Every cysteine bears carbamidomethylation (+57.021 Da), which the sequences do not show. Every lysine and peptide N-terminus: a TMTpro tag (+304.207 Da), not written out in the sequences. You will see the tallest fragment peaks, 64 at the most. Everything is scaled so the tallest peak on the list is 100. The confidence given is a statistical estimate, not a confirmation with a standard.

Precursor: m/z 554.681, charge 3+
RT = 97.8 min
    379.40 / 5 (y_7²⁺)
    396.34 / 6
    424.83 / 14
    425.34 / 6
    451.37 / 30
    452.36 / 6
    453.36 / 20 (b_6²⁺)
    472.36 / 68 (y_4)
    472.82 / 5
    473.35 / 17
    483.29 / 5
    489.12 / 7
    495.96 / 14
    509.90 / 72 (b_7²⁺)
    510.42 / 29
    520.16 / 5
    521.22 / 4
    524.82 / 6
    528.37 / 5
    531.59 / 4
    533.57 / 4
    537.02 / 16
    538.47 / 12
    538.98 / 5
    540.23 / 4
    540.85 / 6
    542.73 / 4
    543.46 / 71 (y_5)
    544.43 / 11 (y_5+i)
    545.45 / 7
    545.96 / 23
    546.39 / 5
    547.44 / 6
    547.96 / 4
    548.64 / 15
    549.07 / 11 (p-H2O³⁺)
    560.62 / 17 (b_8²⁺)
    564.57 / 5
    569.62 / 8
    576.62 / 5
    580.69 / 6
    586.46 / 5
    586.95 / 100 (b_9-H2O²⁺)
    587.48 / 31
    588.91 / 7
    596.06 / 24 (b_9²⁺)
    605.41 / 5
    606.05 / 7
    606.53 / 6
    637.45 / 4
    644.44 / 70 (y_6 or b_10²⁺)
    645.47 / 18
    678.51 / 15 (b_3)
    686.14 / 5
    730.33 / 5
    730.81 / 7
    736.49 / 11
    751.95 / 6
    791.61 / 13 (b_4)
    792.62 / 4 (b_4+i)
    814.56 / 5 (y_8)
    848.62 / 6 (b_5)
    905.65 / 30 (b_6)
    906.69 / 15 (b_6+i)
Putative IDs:
- ILFIGGITAPTVR (almost certain, 99%)
Modified residues: only the fixed ones
Chemical formula: C72[13C]7H133N17[15N]2O19
Theoretical neutral mass: 1661.0201 Da
Bonds covered: 7 of 12
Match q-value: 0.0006
Taxon: Homo sapiens

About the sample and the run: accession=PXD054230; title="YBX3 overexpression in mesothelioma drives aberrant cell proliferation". The biological material was derived from Homo sapiens. Experimental condition: material: cultured cells; extract: OOPS interface (RNA-bound proteins); mixed conditions: mesothelioma patient-derived cell lines 7T, 8T, 13T and healthy primary control cells. Digestion was done with trypsin. Tandem mass spectra were obtained on Orbitrap Fusion Lumos by means of CID fragmentation. Low-resolution MS/MS; allow 0.5 m/z on fragment masses.